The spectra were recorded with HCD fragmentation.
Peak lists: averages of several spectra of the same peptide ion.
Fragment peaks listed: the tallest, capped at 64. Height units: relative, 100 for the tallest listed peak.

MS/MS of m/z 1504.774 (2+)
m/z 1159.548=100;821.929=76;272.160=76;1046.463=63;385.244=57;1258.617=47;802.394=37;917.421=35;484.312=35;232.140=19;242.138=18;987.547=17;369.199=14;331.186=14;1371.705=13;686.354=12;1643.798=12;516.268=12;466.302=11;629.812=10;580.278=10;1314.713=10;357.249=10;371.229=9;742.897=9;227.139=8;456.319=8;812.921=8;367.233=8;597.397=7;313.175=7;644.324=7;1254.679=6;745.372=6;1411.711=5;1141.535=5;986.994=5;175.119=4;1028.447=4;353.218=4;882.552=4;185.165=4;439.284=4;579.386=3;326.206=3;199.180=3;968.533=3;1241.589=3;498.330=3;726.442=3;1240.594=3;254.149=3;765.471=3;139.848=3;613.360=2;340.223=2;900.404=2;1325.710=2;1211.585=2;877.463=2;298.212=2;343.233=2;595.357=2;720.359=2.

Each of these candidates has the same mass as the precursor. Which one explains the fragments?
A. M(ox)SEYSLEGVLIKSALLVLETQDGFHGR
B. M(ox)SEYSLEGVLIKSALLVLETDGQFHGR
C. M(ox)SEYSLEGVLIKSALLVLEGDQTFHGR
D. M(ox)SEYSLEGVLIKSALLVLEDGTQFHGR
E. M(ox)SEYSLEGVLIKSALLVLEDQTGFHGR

M(ox)SEYSLEGVLIKSALLVLEDGTQFHGR, labeled D. For the b and y ions, the match counts are 11 for A, 12 for B, 12 for C, 14 for D and 12 for E.

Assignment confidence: confident
Ions assigned: 175.119 y1; 232.140 y2; 254.149 internal SAL-H2O; 272.160 internal SAL; 298.212 internal ALL; 369.199 y3; 385.244 internal SALL; 516.268 y4; 644.324 y5; 742.897 y13^2+; 745.372 y6; 802.394 y7; 812.921 y15-H2O^2+; 821.929 y15^2+; 877.463 y16-NH3^2+; 917.421 y8; 1028.447 y9-H2O; 1046.463 y9; 1141.535 y10-H2O; 1159.548 y10; 1240.594 y11-H2O; 1241.589 y11-NH3; 1258.617 y11; 1314.713 y24-NH3^2+; 1371.705 y12